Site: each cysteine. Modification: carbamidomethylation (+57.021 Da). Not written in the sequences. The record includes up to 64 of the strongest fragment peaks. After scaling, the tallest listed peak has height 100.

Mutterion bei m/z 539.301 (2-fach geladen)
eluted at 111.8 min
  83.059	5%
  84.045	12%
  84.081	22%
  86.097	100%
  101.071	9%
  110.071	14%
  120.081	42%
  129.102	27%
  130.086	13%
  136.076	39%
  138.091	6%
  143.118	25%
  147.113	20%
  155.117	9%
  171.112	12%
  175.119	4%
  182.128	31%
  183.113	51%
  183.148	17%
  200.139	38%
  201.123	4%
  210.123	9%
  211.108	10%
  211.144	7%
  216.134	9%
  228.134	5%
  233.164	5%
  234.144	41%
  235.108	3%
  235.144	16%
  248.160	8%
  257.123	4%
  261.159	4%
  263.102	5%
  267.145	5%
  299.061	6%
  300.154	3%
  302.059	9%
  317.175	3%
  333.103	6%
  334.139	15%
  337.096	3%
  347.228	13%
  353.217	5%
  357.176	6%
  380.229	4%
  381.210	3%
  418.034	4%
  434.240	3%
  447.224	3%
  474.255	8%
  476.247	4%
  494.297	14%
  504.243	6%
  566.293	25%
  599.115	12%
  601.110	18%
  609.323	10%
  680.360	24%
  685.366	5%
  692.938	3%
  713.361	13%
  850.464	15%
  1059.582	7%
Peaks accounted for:
147.113	y1
234.144	y2
347.228	y3
494.297	y4
609.323	y5
680.360	y6
850.464	y8
228.134	b2
129.102	y1-H2O
130.086	y1-NH3
216.134	y2-H2O
210.123	b2-H2O
211.108	b2-NH3
267.145	b3-H2O
380.229	b4-H2O
381.210	b4-NH3
566.293	b6-H2O
713.361	b7-H2O
101.071	a1
200.139	a2
143.118	int GL-CO
171.112	int GL
183.113	int LS-H2O
201.123	int LS
233.164	int FL-CO
235.108	int DF-CO
261.159	int FL
263.102	int DF
300.154	int LAD
334.139	int ADF
357.176	int GLAD
447.224	int LADF
84.045	immonium Q-NH3
84.081	immonium K-NH3
86.097	immonium L/I
120.081	immonium F
Leading candidate: QVGLADFLSK
Confidence: near certain
Theoretical neutral mass: 1076.5866 Da; Share of listed intensity explained: 70%; Backbone bonds with an ion: 7 of 9; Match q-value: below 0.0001; Protein match: T-complex protein 1 subunit theta (G4VPS5); Residues: 172-181; Neutral mass: 1076.587 Da

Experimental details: Species of origin: Schistosoma mansoni. The sample: material: male head; time: adult, 45 days after mouse infection; sex: male. The peptides come from proteins digested with trypsin.